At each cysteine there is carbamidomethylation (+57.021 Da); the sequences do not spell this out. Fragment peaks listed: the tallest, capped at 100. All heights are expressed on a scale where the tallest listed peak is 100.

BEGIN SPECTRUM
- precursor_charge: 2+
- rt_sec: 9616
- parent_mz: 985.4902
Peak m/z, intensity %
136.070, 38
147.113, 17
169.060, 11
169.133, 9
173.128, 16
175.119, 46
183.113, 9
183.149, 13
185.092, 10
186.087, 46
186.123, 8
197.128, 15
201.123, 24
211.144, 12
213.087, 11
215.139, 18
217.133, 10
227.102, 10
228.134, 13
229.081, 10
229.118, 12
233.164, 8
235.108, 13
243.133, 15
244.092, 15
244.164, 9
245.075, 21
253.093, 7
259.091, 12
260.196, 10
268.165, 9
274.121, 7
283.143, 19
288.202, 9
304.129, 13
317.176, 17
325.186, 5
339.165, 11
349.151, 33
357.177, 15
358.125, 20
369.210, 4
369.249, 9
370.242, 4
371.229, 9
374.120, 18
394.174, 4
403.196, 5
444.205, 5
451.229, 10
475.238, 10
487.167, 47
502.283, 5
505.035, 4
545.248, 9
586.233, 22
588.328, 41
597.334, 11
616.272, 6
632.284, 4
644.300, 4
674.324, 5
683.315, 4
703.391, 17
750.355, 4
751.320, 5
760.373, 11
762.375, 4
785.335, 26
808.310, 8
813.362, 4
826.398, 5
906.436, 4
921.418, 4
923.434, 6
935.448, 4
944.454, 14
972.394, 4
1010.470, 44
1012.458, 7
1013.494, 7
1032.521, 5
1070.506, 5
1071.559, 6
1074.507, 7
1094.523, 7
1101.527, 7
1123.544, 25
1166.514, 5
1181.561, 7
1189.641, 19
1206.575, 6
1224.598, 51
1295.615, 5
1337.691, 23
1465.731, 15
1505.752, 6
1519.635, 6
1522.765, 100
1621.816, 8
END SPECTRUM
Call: ANYVGGALTLSYGDIWNR
Estimated probability: 99%
PTMs: none | Chemical formula: C89H132N24O27 | Mass error: -1.8 ppm | Share of listed intensity explained: 36% | Protein: Acyl-coenzyme A thioesterase 8 (A0A5K4F0G6) | Protein positions: 267-284 | Residues whose order the peaks leave open: A1-N2, G6-A7, G13-D14, W16-N17
Peak identities: 175.119 y1+ | 475.238 y3+ | 588.328 y4+ | 760.373 y6+ | 923.434 y7+ | 1010.470 y8+ | 1123.544 y9+ | 1224.598 y10+ | 1337.691 y11+ | 1465.731 y13+ | 1522.765 y14+ | 1621.816 y15+ | 186.087 b2+ | 349.151 b3+ | 1206.575 y10-H2O+ | 1505.752 y14-NH3+ | 169.060 b2-NH3+ | 616.272 b7-NH3+

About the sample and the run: Sampled organism(s): Schistosoma mansoni. Conditions of this sample: material: male head; time: adult, 45 days after mouse infection; sex: male. Digest: trypsin.